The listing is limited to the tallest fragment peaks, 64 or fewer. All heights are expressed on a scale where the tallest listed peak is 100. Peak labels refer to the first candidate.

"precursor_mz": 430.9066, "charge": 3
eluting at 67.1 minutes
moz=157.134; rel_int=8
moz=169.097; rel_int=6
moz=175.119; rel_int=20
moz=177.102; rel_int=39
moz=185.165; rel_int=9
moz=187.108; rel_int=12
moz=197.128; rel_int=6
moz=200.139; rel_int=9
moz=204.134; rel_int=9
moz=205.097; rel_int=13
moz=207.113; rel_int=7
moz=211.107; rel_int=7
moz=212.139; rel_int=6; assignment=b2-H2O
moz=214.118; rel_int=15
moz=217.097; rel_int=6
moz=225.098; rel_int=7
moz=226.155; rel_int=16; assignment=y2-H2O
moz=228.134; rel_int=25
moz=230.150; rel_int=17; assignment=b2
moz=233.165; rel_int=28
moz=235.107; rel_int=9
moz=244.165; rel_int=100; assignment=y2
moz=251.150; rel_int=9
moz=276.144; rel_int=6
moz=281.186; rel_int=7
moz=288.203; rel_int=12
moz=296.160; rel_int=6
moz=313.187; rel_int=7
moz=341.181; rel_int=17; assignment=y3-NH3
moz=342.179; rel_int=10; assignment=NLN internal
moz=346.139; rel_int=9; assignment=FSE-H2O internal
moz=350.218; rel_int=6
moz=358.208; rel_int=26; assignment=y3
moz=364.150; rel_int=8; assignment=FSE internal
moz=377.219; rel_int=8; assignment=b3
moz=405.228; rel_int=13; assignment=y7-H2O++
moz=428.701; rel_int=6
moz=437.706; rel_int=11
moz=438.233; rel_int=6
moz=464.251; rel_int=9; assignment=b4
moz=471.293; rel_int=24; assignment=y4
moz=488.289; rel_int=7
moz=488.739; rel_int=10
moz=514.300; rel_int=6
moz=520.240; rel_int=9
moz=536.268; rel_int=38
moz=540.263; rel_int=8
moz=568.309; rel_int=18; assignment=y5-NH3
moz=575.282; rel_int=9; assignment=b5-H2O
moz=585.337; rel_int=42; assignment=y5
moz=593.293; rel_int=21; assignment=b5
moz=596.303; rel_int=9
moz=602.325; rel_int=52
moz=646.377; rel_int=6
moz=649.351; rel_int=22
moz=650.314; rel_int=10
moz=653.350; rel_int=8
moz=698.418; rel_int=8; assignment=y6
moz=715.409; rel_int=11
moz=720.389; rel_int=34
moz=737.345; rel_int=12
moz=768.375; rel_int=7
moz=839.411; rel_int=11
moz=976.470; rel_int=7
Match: TKFSELNLNPK (prob. 0.99)
Modified residues: none
Chemical formula: C58H95N15O18
Calculated monoisotopic mass: 1289.6980 Da
Matched intensity: 39%
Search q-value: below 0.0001
Source protein: DEAD-box ATP-dependent RNA helicase RhpA (rhlE, Q5LTH1)
Residues: 2-12

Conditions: The study's record names Alteromonas macleodii and Ruegeria pomeroyi DSS-3. Recorded for this sample: strain: DSS-3; material: cells; medium: acetate. Enzyme: trypsin. The instrument in this experiment was Orbitrap Fusion.